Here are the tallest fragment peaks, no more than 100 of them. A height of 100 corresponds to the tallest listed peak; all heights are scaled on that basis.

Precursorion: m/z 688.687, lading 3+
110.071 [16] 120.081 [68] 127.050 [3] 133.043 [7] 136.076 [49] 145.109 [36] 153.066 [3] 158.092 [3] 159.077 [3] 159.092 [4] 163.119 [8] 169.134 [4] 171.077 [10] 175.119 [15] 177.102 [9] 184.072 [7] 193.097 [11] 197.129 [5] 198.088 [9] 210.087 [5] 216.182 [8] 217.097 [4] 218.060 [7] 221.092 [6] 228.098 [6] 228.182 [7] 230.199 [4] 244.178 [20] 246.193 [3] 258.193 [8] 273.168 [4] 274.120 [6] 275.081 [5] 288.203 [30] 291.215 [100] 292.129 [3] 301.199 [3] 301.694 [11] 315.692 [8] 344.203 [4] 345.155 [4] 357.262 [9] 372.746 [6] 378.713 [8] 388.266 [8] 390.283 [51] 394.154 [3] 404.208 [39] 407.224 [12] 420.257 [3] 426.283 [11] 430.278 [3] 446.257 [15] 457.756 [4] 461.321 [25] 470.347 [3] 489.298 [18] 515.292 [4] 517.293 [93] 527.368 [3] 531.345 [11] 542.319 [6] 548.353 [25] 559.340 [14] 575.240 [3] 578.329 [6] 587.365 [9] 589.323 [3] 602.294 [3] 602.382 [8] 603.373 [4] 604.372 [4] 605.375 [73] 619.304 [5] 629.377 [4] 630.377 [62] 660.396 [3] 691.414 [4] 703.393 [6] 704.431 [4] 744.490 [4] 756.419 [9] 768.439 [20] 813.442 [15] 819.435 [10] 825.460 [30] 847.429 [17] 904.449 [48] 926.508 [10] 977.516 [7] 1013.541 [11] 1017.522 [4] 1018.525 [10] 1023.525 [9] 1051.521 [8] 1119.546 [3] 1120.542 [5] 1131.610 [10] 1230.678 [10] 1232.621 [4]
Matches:
  [iTRAQ4plex]-VC[Carbamidomethyl]LIGC[Carbamidomethyl]GFSTGYGSAVK[iTRAQ4plex] - 99%
Mods: an iTRAQ 4-plex tag on the N-terminus, carbamidomethylation on C2, carbamidomethylation on C6 and an iTRAQ 4-plex tag on K17
Molecular formula: C85[13C]6H146N22[15N]2O26S2
Calculated mass: 2063.0424 Da
Matched intensity: 67%
Cleavages seen: 15 of 16
Taxon: Mus musculus
Observed mass: 2063.039 Da
Residues whose order the peaks leave open: G5-C6
Assigned peaks: y1 at 291.215 | y2 at 390.283 | y3 at 461.321 | y4 at 548.353 | y5 at 605.375 | y6 at 768.439 | y7 at 825.460 | y8 at 926.508 | y9 at 1013.541 | b1 at 244.178 | b2 at 404.208 | b3 at 517.293 | b4 at 630.377 | b6 at 847.429 | b7 at 904.449 | b8 at 1051.521 | y5-H2O at 587.365 | b9-H2O at 1120.542 | a1 at 216.182 | a3 at 489.298 | a4 at 602.382 | a6 at 819.435 | a8 at 1023.525 | int. TG at 159.077 | int. GY-CO at 193.097 | int. GC[Carbamidomethyl] at 218.060 | int. GY at 221.092 | int. C[Carbamidomethyl]L at 274.120 | int. GC[Carbamidomethyl]G at 275.081 | int. GFS at 292.129 | imm. F at 120.081 | imm. C(cam) at 133.043 | imm. Y at 136.076 | intact tag at 145.109

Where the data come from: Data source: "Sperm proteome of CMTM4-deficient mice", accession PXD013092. The sample comes from Mus musculus. Sample conditions: material: sperm; itraq mix: Cmtm4 knockout and wild type. Proteins were cut into peptides with trypsin. Instrument used: Q Exactive.